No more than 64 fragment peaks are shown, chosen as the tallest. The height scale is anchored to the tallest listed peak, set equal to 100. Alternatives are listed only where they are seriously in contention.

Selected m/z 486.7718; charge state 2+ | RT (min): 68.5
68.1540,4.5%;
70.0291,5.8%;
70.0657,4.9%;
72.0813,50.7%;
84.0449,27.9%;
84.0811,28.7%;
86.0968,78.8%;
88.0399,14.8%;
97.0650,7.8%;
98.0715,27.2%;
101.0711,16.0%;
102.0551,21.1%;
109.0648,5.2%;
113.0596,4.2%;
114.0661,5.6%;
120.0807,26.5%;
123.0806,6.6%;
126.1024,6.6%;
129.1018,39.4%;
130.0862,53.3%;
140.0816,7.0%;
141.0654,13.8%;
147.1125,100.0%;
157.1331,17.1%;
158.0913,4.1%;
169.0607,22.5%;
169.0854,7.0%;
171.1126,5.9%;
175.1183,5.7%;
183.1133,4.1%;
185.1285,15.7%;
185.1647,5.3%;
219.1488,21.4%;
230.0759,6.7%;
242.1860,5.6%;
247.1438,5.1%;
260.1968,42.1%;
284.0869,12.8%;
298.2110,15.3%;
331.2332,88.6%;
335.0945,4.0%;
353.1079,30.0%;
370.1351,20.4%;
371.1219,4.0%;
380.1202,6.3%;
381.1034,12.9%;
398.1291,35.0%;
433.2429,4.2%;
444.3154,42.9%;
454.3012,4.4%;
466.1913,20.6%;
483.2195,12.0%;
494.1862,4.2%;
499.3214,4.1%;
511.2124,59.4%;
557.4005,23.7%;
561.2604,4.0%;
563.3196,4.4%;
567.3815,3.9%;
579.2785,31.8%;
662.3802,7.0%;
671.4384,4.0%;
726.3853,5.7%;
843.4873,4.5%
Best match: EGDNLIAIK, 99%
Mods: none | Mass error: +0.3 ppm | Bond coverage: 7 of 8 | Protein: Elongation factor 3 (CHLRE_04g222700v5, A8ISZ1) | Stretches of unproven order: G2-D3
Annotation: Imm-E-18 = 84.0449; Imm-K-17 = 84.0811; Imm-L/I = 86.0968; Imm-D = 88.0399; a1 = 102.0551; y1-18 = 129.1018; y1-17 = 130.0862; y1 = 147.1125; internal IA-28 = 157.1331; b2-18 = 169.0607; internal IA = 185.1285; internal DN = 230.0759; y2-18 = 242.1860; y2 = 260.1968; b3-18 = 284.0869; internal LIA = 298.2110; y3 = 331.2332; b4-18 = 398.1291; y4 = 444.3154; b5-18 = 511.2124; y5 = 557.4005; y6 = 671.4384; y8 = 843.4873

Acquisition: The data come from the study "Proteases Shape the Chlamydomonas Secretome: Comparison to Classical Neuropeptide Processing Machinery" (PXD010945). The specimen is from Chlamydomonas reinhardtii. Sample conditions: material: soluble secretome of mating gametes; extract: SDS-PAGE gel slice, tryptic digest. Protease used: trypsin. The instrument in this experiment was Orbitrap Fusion.